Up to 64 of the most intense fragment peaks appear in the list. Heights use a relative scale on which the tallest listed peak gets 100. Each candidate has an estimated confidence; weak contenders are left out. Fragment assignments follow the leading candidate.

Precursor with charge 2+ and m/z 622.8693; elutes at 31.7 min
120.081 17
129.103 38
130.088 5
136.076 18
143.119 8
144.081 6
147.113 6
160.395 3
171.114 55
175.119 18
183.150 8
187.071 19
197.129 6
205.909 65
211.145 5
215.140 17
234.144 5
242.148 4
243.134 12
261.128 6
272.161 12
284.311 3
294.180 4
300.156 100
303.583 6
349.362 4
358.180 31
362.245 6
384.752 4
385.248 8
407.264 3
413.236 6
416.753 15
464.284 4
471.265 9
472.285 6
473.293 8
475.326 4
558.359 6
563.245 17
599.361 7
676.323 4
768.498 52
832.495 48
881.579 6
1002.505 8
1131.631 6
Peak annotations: 300.156 -> b3; 171.114 -> b2; 768.498 -> y7-CH4SO; 832.495 -> y7; 129.103 -> y1-H2O; 358.180 -> internal PIM[+15.9949]; 187.071 -> internal GE; 215.140 -> internal EL-CO; 416.753 -> y7 2+; 272.161 -> a3; 243.134 -> internal EL; 471.265 -> internal LPIM[+15.9949]; 473.293 -> y8 2+; 183.150 -> internal LP-CO; 385.248 -> a4; 143.119 -> a2; 599.361 -> internal PIM[+15.9949]LK; 261.128 -> internal IM[+15.9949]; 558.359 -> y5-CH4SO; 362.245 -> y3; 413.236 -> b4; 881.579 -> y8-CH4SO; 1131.631 -> y10; 147.113 -> y1; 211.145 -> internal LP; 130.088 -> y1-NH3; 234.144 -> y2; 475.326 -> y4; 464.284 -> y8-H2O 2+; 384.752 -> y7-CH4SO 2+
Proposed peptide: IGELPIM[+15.9949]LKSK (0.99)
Modified residues: oxidation on M7
Chemical formula: C56H101N13O16S
Share of listed intensity explained: 73%
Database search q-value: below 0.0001
From protein: DNA-directed RNA polymerase subunit beta (PF1564, Q8U0M3)
Protein positions: 120-130
Measured neutral mass: 1243.724 Da
Residues the ladder does not order: P5-M7

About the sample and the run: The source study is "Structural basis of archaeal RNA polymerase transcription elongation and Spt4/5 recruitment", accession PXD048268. This one is from Pyrococcus furiosus. His-tag pulldown on MagneHis beads from lysed cells, acetone precipitation, SDS-PAGE with 23 gel slices, in-gel trypsin digestion, C18 nanoLC, Q Exactive HF DDA Top30; Mascot-merged results per lane. Sample conditions: material: His-tag affinity eluate from cell lysate; genotype: His-tagged rpoD (RNA polymerase subunit D); treatment: pulldown bait: His-tagged RNA polymerase; time: 12 hours growth; medium: half-strength SME with yeast extract, peptone, pyruvate; setting: 95 °C, anaerobic. Digestion was done with trypsin. Acquired on Q Exactive HF.